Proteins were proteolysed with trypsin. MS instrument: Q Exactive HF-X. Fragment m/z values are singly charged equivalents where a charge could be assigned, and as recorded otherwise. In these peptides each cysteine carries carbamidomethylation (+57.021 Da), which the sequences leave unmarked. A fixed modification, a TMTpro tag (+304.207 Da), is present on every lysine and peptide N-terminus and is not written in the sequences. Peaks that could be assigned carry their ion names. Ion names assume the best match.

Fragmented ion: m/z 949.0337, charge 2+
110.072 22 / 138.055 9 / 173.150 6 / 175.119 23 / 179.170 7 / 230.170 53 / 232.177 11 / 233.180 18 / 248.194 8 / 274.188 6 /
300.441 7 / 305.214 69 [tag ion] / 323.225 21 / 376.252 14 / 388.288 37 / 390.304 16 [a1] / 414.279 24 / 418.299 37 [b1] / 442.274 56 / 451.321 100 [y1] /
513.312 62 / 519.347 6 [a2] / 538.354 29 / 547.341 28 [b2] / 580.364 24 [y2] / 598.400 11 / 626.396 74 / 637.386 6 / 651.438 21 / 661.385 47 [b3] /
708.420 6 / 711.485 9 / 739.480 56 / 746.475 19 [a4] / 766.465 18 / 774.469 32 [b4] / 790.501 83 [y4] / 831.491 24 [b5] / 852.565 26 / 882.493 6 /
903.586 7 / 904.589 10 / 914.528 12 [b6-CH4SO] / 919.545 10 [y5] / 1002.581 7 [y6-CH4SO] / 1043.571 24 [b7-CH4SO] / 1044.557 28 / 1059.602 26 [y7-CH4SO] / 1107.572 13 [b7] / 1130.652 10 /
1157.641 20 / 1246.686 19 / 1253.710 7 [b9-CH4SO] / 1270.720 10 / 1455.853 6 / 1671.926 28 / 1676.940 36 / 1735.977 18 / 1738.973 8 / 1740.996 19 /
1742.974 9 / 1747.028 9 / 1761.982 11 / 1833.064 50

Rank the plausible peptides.
- LENIGM[Oxidation]EPLEK (confidence 0.99)

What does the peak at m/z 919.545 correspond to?
You are looking at y5 at m/z 919.545, which corresponds to the last 5 residues (EPLEK), charge 1+.

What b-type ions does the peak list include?
b1, b2, b3, b4, b5 and b7.